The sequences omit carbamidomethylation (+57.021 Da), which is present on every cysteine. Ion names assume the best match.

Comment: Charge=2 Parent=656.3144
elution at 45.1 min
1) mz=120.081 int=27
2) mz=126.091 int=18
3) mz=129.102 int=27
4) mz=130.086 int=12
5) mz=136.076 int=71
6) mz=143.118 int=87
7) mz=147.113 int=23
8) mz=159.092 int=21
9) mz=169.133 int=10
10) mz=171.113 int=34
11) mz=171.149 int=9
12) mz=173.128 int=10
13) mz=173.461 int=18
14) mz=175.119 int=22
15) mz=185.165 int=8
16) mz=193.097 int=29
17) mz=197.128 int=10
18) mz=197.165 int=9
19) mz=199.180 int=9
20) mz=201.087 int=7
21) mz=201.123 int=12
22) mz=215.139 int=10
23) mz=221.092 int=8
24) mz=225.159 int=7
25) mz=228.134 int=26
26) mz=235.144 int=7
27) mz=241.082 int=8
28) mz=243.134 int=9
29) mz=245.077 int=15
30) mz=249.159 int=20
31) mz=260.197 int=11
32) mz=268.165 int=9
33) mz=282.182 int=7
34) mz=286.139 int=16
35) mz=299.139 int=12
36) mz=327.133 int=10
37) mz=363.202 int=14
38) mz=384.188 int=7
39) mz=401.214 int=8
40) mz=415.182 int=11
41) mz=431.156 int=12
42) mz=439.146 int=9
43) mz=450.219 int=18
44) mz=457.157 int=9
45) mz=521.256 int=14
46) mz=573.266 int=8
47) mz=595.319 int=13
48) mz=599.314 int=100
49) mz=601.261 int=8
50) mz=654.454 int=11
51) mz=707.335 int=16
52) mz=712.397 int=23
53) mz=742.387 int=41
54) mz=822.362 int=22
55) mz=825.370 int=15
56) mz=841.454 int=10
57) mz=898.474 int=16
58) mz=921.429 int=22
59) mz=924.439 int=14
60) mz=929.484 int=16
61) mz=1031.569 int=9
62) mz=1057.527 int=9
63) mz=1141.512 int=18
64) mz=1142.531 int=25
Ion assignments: 147.113 [y1 +K], 450.219 [y4 +STD], 521.256 [y5 +A], 707.335 [y6 +W], 822.362 [y7 +D], 921.429 [y8 +V], 1141.512 [y10 +GY], 171.113 [b2 +GL], 228.134 [b3 +G], 129.102 [y1-H2O], 130.086 [y1-NH3], 143.118 [a2], 136.076 [imm(Y)], 159.092 [imm(W)]
Hits: {"GLGYVDWASTDK": "confident"}
Calculated monoisotopic mass: 1310.6143 Da
Precursor mass error: -0.0 ppm
Explained intensity: 36%
Neutral mass: 1310.614 Da
Order taken from the database: G1-L2, S9-D11

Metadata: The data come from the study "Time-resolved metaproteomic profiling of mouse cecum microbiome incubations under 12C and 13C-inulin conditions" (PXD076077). enzyme=trypsin. These are HCD spectra acquired on Orbitrap Fusion.